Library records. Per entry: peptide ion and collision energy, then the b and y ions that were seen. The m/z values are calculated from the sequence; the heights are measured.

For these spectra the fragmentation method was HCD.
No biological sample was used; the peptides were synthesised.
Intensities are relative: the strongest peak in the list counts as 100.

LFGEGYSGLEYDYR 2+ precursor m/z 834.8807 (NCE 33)
175.1190 57.5 "y1"
261.1598 33.7 "b2"
318.1812 24.8 "b3"
338.1823 100.0 "y2"
453.2092 7.6 "y3"
616.2725 21.7 "y4"
745.3151 16.4 "y5"
858.3992 5.9 "y6"
915.4207 45.1 "y7"
1002.4527 79.4 "y8"
1165.5160 23.4 "y9"
1222.5375 62.9 "y10"
1351.5801 14.3 "y11"
1408.6016 67.2 "y12"

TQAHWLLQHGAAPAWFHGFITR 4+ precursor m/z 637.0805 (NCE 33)
175.1190 18.6 "y1"
230.1135 32.5 "b2"
276.1666 4.4 "y2"
301.1506 7.7 "b3"
365.7034 48.8 "y6(2+)"
389.2507 7.4 "y3"
438.2096 13.5 "b4"
439.2376 11.4 "y7(2+)"
523.2687 25.0 "y14(3+)"
532.2772 9.4 "y8(2+)"
536.3191 13.1 "y4"
558.2909 10.7 "b9(2+)"
567.7958 3.1 "y9(2+)"
586.8016 14.5 "b10(2+)"
593.3406 100.0 "y5"
616.3222 59.2 "y10(2+)"
622.3202 12.0 "b11(2+)"
624.2889 13.1 "b5"
641.3443 4.5 "y17(3+)"
651.8408 16.9 "y11(2+)"
657.8387 35.4 "b12(2+)"
687.3593 5.3 "y12(2+)"
703.3707 10.9 "y18(3+)"
706.3651 9.0 "b13(2+)"
715.8701 31.3 "y13(2+)"
730.3995 66.6 "y6"
737.3729 23.4 "b6"
741.8837 27.1 "b14(2+)"
749.0571 9.4 "y19(3+)"
772.7361 8.4 "y20(3+)"
784.3995 29.0 "y14(2+)"
834.9233 10.8 "b15(2+)"
850.4570 18.1 "b7"
877.4679 39.2 "y7"
908.4575 8.5 "b16(2+)"
961.5128 4.3 "y17(2+)"
978.5156 19.7 "b8"
1054.5525 8.1 "y18(2+)"
1063.5472 12.6 "y8"
1134.5844 5.2 "y9"
1135.5740 7.6 "b20(2+)"
1231.6371 33.0 "y10"
1243.6331 2.9 "b11"
1302.6742 4.6 "y11"
1314.6702 8.9 "b12"
1373.7113 3.5 "y12"
1430.7328 5.4 "y13"

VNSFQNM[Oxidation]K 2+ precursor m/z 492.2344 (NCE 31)
147.1128 24.3 "y1"
214.1186 56.9 "b2"
294.1482 24.0 "y2"
301.1506 25.7 "b3"
408.1911 41.0 "y3"
448.2191 5.7 "b4"
536.2497 29.6 "y4"
576.2776 4.2 "b5"
683.3181 35.4 "y5"
690.3206 1.5 "b6"
770.3502 100.0 "y6"
884.3931 50.7 "y7"